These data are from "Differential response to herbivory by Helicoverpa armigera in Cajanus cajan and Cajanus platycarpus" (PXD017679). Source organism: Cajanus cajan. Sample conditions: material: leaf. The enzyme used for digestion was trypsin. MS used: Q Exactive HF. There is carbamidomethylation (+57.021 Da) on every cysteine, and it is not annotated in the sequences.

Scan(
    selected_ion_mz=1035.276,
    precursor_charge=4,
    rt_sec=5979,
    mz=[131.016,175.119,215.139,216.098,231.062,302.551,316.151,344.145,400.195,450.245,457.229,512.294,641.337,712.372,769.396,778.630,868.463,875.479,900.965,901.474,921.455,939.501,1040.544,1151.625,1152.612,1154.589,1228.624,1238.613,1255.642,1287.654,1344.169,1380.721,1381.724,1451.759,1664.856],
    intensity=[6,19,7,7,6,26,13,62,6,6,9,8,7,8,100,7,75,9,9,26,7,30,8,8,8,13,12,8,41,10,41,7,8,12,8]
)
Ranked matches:
* DDLIASLTLNDKGDALNAAYYHVVNPVTNTAVGAEVTHR, 0.90
PTMs: none | Chemical formula: C180H285N51O61 | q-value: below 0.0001 | Organism: Cajanus cajan | Neutral mass: 4137.075 Da
Fragment annotation:
175.119 y1 +R
512.294 y4 +VTH
641.337 y5 +E
712.372 y6 +A
769.396 y7 +G
868.463 y8 +V
939.501 y9 +A
1040.544 y10 +T
1154.589 y11 +N
1255.642 y12 +T
1451.759 y14 +PV
231.062 b2 +DD
344.145 b3 +L
457.229 b4 +I
1344.169 b25^2
1238.613 y12-NH3
316.151 a3
215.139 int. LT
216.098 int. TN
400.195 int. YHV
450.245 int. HVVN